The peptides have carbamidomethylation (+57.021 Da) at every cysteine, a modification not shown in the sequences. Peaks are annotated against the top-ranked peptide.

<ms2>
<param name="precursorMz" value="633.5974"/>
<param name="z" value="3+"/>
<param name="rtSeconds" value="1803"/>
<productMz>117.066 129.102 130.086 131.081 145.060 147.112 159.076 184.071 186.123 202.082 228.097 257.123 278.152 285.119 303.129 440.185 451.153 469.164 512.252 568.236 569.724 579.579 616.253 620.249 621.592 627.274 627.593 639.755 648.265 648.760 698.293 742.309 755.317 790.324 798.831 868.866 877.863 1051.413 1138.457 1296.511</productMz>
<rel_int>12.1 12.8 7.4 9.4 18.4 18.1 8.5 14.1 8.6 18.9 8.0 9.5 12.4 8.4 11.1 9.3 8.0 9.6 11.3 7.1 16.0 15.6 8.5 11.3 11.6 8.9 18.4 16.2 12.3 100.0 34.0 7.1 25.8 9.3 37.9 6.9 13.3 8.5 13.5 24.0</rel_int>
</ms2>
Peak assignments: 147.112 (y1 +K) | 278.152 (y2 +M) | 512.252 (y4 +SF) | 627.274 (y5 +D) | 742.309 (y6 +D) | 440.185 (y7++ +H) | 1051.413 (y9 +GD) | 569.724 (y10++ +S) | 620.249 (y11++ +T) | 1296.511 (y12 +G) | 648.760 (y12++) | 698.293 (y13++ +V) | 755.317 (y14++ +N) | 798.831 (y15++ +S) | 877.863 (y17++ +GT) | 145.060 (b2 +GS) | 202.082 (b3 +G) | 303.129 (b4 +T) | 129.102 (y1-H2O) | 130.086 (y1-NH3) | 639.755 (y12-H2O++) | 790.324 (y15-NH3++) | 868.866 (y17-H2O++) | 184.071 (b3-H2O) | 285.119 (b4-H2O) | 117.066 (a2) | 627.593 (precursor-H2O+++) | 131.081 (int GT-CO) | 159.076 (int GT)
Likeliest peptide: GSGTSNVGTSGDHDDSFMK [moderate, 70%]; alternatively GSGTSNVGTSGDHDN(deam)SFMK [very weak, 20%]
Observed mass: 1897.770 Da

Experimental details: Sample from Homo sapiens. The proteins had been digested by trypsin. Fragmentation by HCD.